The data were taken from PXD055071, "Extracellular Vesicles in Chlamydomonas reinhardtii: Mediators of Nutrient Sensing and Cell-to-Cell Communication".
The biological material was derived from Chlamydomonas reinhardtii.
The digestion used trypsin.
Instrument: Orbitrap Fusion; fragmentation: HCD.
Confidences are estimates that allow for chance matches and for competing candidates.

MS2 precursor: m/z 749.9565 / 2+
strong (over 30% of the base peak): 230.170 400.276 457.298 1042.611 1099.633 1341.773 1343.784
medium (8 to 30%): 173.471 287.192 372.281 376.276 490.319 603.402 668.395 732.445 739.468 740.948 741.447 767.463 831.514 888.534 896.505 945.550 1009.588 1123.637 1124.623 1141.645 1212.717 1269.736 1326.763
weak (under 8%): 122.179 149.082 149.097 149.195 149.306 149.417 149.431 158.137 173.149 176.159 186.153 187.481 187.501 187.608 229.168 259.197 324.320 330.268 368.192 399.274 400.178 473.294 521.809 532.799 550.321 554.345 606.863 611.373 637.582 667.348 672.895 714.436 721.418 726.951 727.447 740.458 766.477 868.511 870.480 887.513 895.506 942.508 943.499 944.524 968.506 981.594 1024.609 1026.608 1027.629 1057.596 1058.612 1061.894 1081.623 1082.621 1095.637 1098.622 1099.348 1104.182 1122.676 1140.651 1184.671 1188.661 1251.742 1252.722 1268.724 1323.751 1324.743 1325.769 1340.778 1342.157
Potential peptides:
* (tmt)-GLGPGGVELNK(tmt) - almost certain, 99%
Modifications: a TMT 6/10/11-plex tag on the N-terminus and a TMT 6/10/11-plex tag on K11; Monoisotopic mass: 1497.8921 Da; Intensity explained: 59%; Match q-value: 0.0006; Species: Chlamydomonas reinhardtii; Neutral mass: 1497.898 Da; Order not shown by the fragments: none
Peak assignments: y9 (1099.633), tag ion (230.170), y8 (1042.611), b3 (457.298), b2 (400.276), p-17^2 (741.447), b8 (896.505), p-18^2 (740.948), y3 (603.402), y4 (732.445), y2 (490.319), b1 (287.192), y1 (376.276), b7 (767.463), a2 (372.281), b10 (1123.637), b9 (1009.588), b6 (668.395), y10 (1212.717), y6 (888.534), y7 (945.550), a7 (739.468), y5 (831.514), b5 (611.373), y8^2 (521.809), a9 (981.594), y10^2 (606.863), y2-17 (473.294), y9-18 isotope (1082.621), b4 (554.345), y9^2 (550.321), a10 (1095.637), y4-18 (714.436), y9-18 (1081.623), a8 (868.511), a1 (259.197)